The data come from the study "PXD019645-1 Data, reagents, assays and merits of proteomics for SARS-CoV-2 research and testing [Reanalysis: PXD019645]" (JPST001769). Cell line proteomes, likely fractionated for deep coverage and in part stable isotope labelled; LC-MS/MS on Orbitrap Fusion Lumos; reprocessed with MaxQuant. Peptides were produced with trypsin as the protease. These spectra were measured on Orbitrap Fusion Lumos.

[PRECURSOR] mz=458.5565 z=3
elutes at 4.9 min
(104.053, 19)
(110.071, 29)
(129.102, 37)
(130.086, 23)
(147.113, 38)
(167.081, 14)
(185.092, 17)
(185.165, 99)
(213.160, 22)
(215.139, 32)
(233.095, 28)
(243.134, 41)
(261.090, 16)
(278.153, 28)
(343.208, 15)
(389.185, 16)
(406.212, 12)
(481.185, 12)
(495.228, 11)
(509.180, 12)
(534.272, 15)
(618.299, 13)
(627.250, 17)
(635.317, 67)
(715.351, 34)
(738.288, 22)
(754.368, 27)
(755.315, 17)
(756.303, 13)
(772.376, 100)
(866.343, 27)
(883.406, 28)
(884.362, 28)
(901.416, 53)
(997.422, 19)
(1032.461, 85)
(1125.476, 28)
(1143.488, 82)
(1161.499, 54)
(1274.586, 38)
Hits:
1. VLEMEHTQQMK (0.99)
Calculated mass: 1372.6479 Da | Precursor mass error: -0.2 ppm | Share of listed intensity explained: 78% | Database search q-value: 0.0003 | Measured neutral mass: 1372.648 Da
Assigned peaks: 104.053 = Imm-M, 110.071 = Imm-H, 129.102 = y1-H2O, 130.086 = y1-NH3, 147.113 = y1, 185.165 = a2, 213.160 = b2, 215.139 = int. LE-CO, 233.095 = int. EM-CO, 243.134 = int. LE, 261.090 = int. EM, 278.153 = y2, 389.185 = y3-NH3, 406.212 = y3, 495.228 = int. HTQQ, 534.272 = y4, 635.317 = y5, 754.368 = y6-H2O, 772.376 = y6, 883.406 = y7-H2O, 901.416 = y7, 1032.461 = y8, 1143.488 = y9-H2O, 1161.499 = y9, 1274.586 = y10